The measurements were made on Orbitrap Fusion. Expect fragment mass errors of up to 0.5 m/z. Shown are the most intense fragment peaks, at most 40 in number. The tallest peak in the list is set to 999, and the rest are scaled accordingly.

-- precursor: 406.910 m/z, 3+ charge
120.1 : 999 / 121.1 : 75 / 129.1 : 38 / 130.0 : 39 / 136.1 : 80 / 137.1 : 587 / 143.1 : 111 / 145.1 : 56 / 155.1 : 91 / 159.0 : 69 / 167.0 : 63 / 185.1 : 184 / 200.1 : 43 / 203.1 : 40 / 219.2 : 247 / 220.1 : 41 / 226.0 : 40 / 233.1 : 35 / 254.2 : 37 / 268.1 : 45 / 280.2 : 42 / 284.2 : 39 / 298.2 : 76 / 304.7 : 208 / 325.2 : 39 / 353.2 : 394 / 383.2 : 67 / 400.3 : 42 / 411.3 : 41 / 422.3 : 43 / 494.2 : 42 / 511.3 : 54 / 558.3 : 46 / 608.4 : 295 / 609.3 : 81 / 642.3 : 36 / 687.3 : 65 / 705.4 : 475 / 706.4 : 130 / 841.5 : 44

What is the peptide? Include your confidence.
- FVMK[Label:13C(6)15N(2)]PPQVVR[Label:13C(6)15N(4)]	secure, 99%

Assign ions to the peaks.
120.1 → imm. F
185.1 → y1+
219.2 → a2+
284.2 → y2+
304.7 → y5++
353.2 → y6++
383.2 → y3+
494.2 → y4-NH3+
511.3 → y4+
608.4 → y5+
609.3 → y5+ iso1
705.4 → y6+
706.4 → y6+ iso1
841.5 → y7+